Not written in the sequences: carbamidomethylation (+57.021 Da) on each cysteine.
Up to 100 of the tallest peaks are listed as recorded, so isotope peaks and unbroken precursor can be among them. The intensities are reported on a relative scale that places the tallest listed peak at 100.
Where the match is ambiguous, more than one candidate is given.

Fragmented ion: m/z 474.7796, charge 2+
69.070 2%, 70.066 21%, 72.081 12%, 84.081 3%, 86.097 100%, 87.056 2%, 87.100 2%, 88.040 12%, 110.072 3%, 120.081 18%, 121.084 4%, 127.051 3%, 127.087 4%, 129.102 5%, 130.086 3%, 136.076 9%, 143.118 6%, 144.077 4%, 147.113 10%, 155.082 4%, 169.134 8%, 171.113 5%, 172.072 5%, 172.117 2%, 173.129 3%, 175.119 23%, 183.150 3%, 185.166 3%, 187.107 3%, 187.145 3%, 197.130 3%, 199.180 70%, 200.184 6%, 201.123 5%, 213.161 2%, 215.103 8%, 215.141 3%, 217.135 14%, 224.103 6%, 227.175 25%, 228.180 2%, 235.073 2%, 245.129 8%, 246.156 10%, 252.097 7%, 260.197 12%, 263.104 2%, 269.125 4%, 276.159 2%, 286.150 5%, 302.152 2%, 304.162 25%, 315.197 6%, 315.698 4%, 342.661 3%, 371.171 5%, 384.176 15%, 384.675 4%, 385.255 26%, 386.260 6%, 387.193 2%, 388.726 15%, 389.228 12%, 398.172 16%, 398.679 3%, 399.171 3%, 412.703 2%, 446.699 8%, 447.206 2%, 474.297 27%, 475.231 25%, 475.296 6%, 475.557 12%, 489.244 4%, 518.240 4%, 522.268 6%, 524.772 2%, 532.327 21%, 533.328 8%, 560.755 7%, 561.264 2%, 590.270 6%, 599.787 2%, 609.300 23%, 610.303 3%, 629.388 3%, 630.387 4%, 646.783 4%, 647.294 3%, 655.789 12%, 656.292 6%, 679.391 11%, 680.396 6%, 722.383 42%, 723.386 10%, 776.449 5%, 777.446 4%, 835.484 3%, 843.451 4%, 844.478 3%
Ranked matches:
  LILSFEAR (prob. 0.99)
Modified residues: none
Mass error: +0.7 ppm
Explained intensity: 38%
Bond coverage: 5 of 7
Taxon: Psylliodes chrysocephalus
Measured neutral mass: 947.545 Da
Stretches of unproven order: F5-E6
Interpreted peaks: 86.097 imm L/I, 199.180 a2, 722.383 y6, 227.175 b2, 175.119 y1, 609.300 y5, 120.081 imm F, 246.156 y2, 723.386 y6 isotope, 522.268 y4, 200.184 a2 isotope, 201.123 int. LS, 121.084 imm F isotope, 610.303 y5 isotope, 173.129 int. LS-28, 87.100 imm L/I isotope, 228.180 b2 isotope

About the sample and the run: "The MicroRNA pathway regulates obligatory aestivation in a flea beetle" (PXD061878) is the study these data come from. The sample material stems from Psylliodes chrysocephalus. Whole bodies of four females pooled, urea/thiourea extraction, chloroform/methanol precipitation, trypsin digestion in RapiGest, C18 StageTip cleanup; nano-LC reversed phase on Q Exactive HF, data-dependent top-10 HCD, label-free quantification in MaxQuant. Sample conditions: material: whole body, adult females (pool of 4). The proteins had been digested by trypsin. Fragmented by HCD.